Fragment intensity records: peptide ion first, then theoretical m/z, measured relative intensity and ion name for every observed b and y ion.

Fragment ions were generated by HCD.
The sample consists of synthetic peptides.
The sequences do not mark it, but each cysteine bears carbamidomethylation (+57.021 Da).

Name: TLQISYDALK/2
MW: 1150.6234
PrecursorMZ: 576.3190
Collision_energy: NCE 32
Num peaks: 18
147.113 16 y1
215.139 49 b2
260.197 13 y2
305.166 1 y5 2+
331.234 25 y3
343.198 31 b3
348.682 7 y6 2+
405.224 1 y7 2+
446.261 27 y4
456.282 2 b4
469.253 1 y8 2+
525.795 1 y9 2+
543.314 1 b5
609.324 23 y5
696.356 100 y6
809.440 77 y7
937.499 59 y8
1050.583 2 y9

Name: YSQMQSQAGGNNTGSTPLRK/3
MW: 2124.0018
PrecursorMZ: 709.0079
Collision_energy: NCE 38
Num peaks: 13
147.113 34 y1
251.103 18 b2
303.214 19 y2
379.161 30 b3
513.351 81 y4
614.398 33 y5
701.430 27 y6
744.382 18 y15 2+
758.452 100 y7
859.500 49 y8
973.543 18 y9
1201.628 48 y12
1272.666 30 y13

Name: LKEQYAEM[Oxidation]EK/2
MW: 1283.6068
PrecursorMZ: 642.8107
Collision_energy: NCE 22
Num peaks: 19
147.113 11 y1
242.186 93 b2
276.155 5 y2
371.229 29 b3
423.191 16 y3
499.287 14 b4
522.221 4 y8 2+
552.233 13 y4
569.758 3 b9 2+
586.269 61 y9 2+
623.271 32 y5
662.351 18 b5
733.388 9 b6
786.334 29 y6
862.430 8 b7
914.392 26 y7
1009.466 3 b8
1043.435 100 y8
1138.509 9 b9

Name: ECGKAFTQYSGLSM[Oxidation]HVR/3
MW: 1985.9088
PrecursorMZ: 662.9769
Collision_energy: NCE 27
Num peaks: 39
175.119 31 y1
206.127 5 y3 2+
274.187 13 y2
279.644 4 y4 2+
290.081 21 b2
323.160 15 y5 2+
379.703 11 y6 2+
408.213 26 y7 2+
411.246 15 y3
451.729 49 y8 2+
461.708 16 b8 2+
475.197 2 b4
533.261 31 y9 2+
543.240 12 b9 2+
546.234 7 b5
558.282 18 y4
586.756 6 b10 2+
597.290 5 y10 2+
615.266 6 b11 2+
645.314 77 y5
647.814 17 y11 2+
671.808 3 b12 2+
693.302 7 b6
721.348 12 y12 2+
756.867 25 y13 2+
758.398 19 y6
794.350 9 b7
815.419 88 y7
820.914 7 y14 2+
849.425 53 y15 2+
857.372 7 b15 2+
902.451 100 y8
906.906 8 b16 2+
922.409 31 b8
929.440 6 y16 2+
1065.515 43 y9
1085.472 5 b9
1172.504 2 b10
1229.526 7 b11

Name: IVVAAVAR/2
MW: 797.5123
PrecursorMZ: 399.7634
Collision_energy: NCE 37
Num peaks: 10
175.119 40 y1
213.160 36 b2
246.156 8 y2
312.228 2 b3
345.224 7 y3
383.265 1 b4
416.262 26 y4
487.299 59 y5
586.367 100 y6
685.436 16 y7

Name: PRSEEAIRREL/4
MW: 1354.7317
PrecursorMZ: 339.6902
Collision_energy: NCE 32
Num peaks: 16
127.584 14 b2 2+
132.102 14 y1
235.622 22 b4 2+
254.161 90 b2
287.177 15 y4 2+
341.193 21 b3
343.719 13 y5 2+
379.238 97 y6 2+
408.886 21 b10 3+
417.246 16 y3
420.234 100 y10 3+
443.759 97 y7 2+
470.236 28 b4
508.280 19 y8 2+
551.796 44 y9 2+
599.278 18 b5